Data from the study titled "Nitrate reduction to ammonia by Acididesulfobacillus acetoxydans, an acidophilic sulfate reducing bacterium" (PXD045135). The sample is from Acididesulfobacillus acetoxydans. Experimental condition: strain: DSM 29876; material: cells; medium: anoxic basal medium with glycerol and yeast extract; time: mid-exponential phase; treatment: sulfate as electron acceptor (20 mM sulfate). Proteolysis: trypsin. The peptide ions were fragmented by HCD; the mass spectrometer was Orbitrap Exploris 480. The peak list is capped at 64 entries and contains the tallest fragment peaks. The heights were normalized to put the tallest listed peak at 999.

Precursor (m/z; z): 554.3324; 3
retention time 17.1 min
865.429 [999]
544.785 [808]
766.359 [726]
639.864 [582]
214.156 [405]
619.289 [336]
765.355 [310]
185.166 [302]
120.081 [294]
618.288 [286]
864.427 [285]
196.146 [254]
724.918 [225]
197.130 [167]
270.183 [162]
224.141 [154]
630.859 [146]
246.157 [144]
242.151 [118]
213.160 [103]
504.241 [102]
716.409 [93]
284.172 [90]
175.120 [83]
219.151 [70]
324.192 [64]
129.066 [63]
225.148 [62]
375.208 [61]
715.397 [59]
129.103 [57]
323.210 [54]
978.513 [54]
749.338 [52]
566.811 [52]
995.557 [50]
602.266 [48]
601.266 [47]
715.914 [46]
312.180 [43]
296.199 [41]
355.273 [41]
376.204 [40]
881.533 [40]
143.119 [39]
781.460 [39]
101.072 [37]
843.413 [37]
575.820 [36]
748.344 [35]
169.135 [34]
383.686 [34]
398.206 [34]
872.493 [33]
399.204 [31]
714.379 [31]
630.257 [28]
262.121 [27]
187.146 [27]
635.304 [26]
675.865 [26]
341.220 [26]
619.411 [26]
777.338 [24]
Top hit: VIGLPGDKIQIKDHK
Confidence: 99%
Molecular formula: C75H129N21O21 | Calculated mass: 1659.9672 Da | Precursor mass error: +4.9 ppm | Explained intensity: 22% | Cleavages seen: 6 of 14 | Order not shown by the fragments: P5-K12, H14-K15
Assigned peaks: 639.864 -> y11++; 185.166 -> a2; 724.918 -> y13++; 270.183 -> b3; 630.859 -> y11-H2O++; 213.160 -> b2; 716.409 -> y13-NH3++; 284.172 -> y2; 129.103 -> y1-H2O; 715.914 -> y13-H2O++; 312.180 -> y5-NH3++; 781.460 -> y14++; 101.072 -> Imm-Q; 398.206 -> int PGDK; 399.204 -> y3
Probably co-isolated: QIVFNEEAR (2+, m/z 553.29): 175.120 -> y1; 242.151 -> b2; 246.157 -> y2; 341.220 -> b3; 504.241 -> y4; 618.288 -> y5; 765.355 -> y6; 864.427 -> y7